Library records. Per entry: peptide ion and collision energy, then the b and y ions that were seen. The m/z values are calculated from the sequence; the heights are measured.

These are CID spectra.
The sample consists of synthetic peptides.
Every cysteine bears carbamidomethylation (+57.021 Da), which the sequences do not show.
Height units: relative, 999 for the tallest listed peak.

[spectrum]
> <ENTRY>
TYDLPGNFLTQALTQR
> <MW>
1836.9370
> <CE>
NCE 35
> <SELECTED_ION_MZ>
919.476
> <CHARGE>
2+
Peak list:
303.178; 20 = y2
380.145; 210 = b3
404.225; 140 = y3
493.229; 60 = b4
517.309; 90 = y4
588.346; 140 = y5
590.282; 10 = b5
673.365; 999 = y12²⁺
716.405; 120 = y6
729.907; 300 = y13²⁺
761.346; 40 = b7
787.420; 70 = y14²⁺
817.453; 240 = y7
908.415; 30 = b8
930.537; 190 = y8
1021.499; 60 = b9
1077.605; 120 = y9
1122.547; 30 = b10
1191.648; 40 = y10
1248.670; 70 = y11
1250.605; 50 = b11
1321.642; 50 = b12
1345.722; 819 = y12
1434.726; 90 = b13
1458.806; 10 = y13
1535.774; 20 = b14
1573.833; 10 = y14
1663.833; 20 = b15

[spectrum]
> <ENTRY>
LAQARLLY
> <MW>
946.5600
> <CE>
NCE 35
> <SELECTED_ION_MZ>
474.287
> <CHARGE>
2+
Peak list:
182.081; 609 = y1
185.128; 80 = b2
295.165; 60 = y2
313.187; 70 = b3
327.208; 40 = b6²⁺
382.227; 280 = y6²⁺
384.224; 569 = b4
408.249; 40 = y3
417.745; 40 = y7²⁺
540.325; 50 = b5
564.350; 60 = y4
635.388; 150 = y5
653.409; 130 = b6
763.446; 210 = y6
766.493; 999 = b7
834.483; 30 = y7

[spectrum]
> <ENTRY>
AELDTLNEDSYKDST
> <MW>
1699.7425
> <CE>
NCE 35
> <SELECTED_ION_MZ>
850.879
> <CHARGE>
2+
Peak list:
314.171; 30 = b3
322.124; 10 = y3
429.198; 60 = b4
450.219; 180 = y4
530.246; 70 = b5
613.283; 100 = y5
636.783; 10 = y11²⁺
643.330; 140 = b6
690.320; 30 = b12²⁺
694.297; 20 = y12²⁺
700.315; 130 = y6
747.833; 350 = b13²⁺
750.839; 140 = y13²⁺
757.373; 70 = b7
791.349; 999 = b14²⁺
815.342; 250 = y7
886.415; 80 = b8
944.384; 120 = y8
1001.442; 120 = b9
1058.427; 340 = y9
1088.474; 70 = b10
1171.511; 100 = y10
1251.538; 170 = b11
1272.559; 120 = y11
1379.633; 150 = b12
1387.586; 100 = y12
1494.659; 120 = b13
1500.670; 20 = y13

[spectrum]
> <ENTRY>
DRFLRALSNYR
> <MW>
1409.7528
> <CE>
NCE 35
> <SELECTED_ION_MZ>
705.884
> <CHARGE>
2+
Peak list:
338.182; 10 = y2
570.320; 80 = y9²⁺
618.828; 200 = b10²⁺
648.370; 999 = y10²⁺
652.341; 30 = y5
688.389; 769 = b5
723.378; 30 = y6
1139.632; 10 = y9
1236.648; 30 = b10